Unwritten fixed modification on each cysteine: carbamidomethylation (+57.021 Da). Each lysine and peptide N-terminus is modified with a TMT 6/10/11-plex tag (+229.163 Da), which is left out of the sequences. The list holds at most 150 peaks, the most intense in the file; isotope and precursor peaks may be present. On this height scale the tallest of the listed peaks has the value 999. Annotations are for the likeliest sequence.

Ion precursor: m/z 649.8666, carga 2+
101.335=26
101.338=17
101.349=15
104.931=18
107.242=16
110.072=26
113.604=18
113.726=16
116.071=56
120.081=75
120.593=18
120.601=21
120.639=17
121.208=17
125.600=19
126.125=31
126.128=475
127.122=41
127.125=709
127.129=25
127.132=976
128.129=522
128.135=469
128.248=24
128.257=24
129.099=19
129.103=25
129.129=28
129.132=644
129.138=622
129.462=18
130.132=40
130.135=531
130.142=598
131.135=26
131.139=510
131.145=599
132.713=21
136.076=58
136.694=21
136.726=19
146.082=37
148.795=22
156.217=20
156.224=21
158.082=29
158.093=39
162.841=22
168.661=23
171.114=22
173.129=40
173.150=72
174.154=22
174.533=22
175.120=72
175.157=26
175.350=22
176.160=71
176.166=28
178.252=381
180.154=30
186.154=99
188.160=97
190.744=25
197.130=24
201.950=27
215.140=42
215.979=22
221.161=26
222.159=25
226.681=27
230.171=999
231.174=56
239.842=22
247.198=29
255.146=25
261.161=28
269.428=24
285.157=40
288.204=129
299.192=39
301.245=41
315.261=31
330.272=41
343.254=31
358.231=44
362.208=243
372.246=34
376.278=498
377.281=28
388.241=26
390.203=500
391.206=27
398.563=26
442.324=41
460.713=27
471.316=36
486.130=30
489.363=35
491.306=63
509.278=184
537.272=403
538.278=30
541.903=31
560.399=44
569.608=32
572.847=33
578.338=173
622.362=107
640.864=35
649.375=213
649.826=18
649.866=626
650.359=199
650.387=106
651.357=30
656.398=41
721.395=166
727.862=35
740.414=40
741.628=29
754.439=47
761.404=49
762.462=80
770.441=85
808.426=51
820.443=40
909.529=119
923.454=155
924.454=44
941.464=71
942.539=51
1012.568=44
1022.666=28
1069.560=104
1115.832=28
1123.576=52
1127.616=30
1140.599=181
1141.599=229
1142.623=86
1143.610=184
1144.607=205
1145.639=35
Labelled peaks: 376.278 = y1 +K | 491.306 = y2 +D | 578.338 = y3 +S | 762.462 = y5 +IA | 909.529 = y6 +F | 390.203 = b1 +C | 537.272 = b2 +F | 721.395 = b4 +IA | 808.426 = b5 +S | 923.454 = b6 +D | 362.208 = a1 | 509.278 = a2 | 622.362 = a3 | 640.864 = precursor-H2O^2+ | 649.866 = precursor^2+ | 120.081 = imm. F | 230.171 = cleaved tag | 126.125 = reporter | 126.128 = reporter | 127.122 = reporter | 127.125 = reporter | 127.129 = reporter | 127.132 = reporter | 128.129 = reporter | 128.135 = reporter | 129.129 = reporter | 129.132 = reporter | 129.138 = reporter | 130.132 = reporter | 130.135 = reporter | 130.142 = reporter | 131.135 = reporter | 131.139 = reporter | 131.145 = reporter | 231.174 = cleaved tag iso1 | 377.281 = y1 iso1 | 391.206 = b1 iso1 | 538.278 = b2 iso1 | 924.454 = b6 iso1
Rank 1: CFIASDK
Match confidence: good
Lower-ranked matches: -
Modified residues: only the fixed ones; Calculated mass: 1297.7106 Da; Explained intensity: 69%; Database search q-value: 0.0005; Protein match: Transcriptional regulator, MerR family (Dhaf_4233, B8FUH0); Position in protein: 111-117; Protein's organism: Desulfitobacterium hafniense

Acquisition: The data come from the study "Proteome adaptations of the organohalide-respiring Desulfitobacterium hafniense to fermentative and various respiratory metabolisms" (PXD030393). Sample organism: Desulfitobacterium hafniense DCB-2. The sample: strain: DCB-2; material: cells; extract: OFF-Gel peptide fraction; fraction: 06. Peptides were generated by digestion with trypsin. Data were collected with HCD fragmentation on Orbitrap Fusion Lumos.